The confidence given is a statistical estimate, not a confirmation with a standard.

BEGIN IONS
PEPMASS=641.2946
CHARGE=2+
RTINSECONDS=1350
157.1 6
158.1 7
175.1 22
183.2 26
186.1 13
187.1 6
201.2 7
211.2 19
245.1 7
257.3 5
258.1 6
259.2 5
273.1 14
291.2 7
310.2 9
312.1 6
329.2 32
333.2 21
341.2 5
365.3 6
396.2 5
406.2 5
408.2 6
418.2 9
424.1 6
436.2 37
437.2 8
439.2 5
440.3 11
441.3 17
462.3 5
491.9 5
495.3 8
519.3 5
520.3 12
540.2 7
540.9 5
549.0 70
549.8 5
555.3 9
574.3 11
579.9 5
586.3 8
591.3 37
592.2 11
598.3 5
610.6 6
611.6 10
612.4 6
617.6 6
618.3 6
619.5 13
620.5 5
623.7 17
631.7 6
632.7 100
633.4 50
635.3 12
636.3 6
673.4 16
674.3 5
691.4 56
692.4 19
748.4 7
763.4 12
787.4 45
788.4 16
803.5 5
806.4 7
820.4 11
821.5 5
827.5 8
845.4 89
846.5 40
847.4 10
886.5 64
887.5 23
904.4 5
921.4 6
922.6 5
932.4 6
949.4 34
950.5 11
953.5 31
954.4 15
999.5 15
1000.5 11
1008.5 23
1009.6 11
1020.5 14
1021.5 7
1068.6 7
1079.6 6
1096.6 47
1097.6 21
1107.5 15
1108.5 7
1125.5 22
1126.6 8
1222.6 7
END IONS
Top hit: RGDFDTAGEASR
Confidence: 99%
Elemental formula: C51H80N18O21
Monoisotopic mass: 1280.5745 Da
Mass error: +0.1 ppm
Bond coverage: 10 of 11
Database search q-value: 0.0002
Neutral mass: 1280.575 Da
Order taken from the database: T6-A7
Peak labels: 157.1: y1-18, 158.1: y1-17, 175.1: y1, 186.1: a2, 245.1: y2-17, 312.1: b3-17, 329.2: b3, 333.2: y3, 462.3: y4, 519.3: y5, 574.3: b5-17, 591.3: b5, 592.2: b5 isotope, 632.7: precursor-18^2+, 673.4: y7-18, 691.4: y7, 763.4: b7, 803.5: b8-17, 806.4: y8, 820.4: b8, 821.5: b8 isotope, 921.4: a9, 932.4: b9-17, 949.4: b9, 950.5: b9 isotope, 953.5: y9, 954.4: y9 isotope, 1020.5: b10, 1021.5: b10 isotope, 1068.6: y10, 1079.6: a11, 1107.5: b11, 1125.5: y11, 1126.6: y11 isotope

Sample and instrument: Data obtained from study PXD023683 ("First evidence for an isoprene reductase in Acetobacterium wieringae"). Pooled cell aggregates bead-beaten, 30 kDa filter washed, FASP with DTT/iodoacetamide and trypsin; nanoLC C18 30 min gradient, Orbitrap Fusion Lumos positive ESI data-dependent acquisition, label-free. Conditions of this sample: organism: enrichment culture (Acetobacterium wieringae and Comamonas sp.); material: cells; medium: H2/bicarbonate minimal medium; treatment: no isoprene; time: 10 days. enzyme=trypsin. How were the spectra acquired? On Orbitrap Fusion Lumos, using HCD. Fragment m/z values are accurate only to about 0.5.